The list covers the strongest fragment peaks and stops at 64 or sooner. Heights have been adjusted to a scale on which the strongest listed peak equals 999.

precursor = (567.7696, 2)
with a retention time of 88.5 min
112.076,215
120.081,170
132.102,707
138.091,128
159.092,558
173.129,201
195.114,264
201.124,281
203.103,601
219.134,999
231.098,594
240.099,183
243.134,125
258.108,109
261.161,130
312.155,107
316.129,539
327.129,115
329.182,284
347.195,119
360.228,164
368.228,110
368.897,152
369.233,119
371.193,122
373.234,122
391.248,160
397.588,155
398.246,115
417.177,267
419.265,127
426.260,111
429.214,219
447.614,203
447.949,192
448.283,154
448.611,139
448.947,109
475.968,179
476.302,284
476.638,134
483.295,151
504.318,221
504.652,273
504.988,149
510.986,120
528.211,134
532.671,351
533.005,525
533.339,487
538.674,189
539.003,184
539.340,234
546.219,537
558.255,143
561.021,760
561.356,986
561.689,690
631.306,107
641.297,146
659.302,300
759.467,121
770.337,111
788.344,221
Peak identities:
* 132.102 = y1
* 219.134 = y2
* 347.195 = y3
* 231.098 = b2
* 417.177 = b3
* 546.219 = b4
* 659.302 = b5
* 788.344 = b6
* 201.124 = y2-H2O
* 329.182 = y3-H2O
* 528.211 = b4-H2O
* 641.297 = b5-H2O
* 770.337 = b6-H2O
* 203.103 = a2
* 631.306 = a5
* 371.193 = internal LEQ
* 429.214 = internal WEL
* 558.255 = internal EWEL
* 159.092 = W immonium
Candidate: TEWELEQSL
Reliability: 0.99
Modified residues: none | Chemical formula: C50H75N11O19 | Theoretical neutral mass: 1133.5241 Da | Precursor mass error: +0.5 ppm | Intensity explained: 38% | Bond coverage: 7 of 8 | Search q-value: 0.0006 | Observed mass: 1133.525 Da | Order not fixed by the main ion series: T1-E2

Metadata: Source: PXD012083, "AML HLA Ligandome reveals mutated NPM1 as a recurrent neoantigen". Sample origin: Homo sapiens. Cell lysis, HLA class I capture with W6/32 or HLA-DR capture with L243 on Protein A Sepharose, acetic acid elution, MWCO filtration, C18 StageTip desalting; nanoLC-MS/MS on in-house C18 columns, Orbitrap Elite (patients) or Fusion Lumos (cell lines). Sample details: clinical group: acute myeloid leukemia; extract: HLA-bound peptides (immunoprecipitation). Peptides analyzed as is, no protease digest. The peptide ions were fragmented by HCD.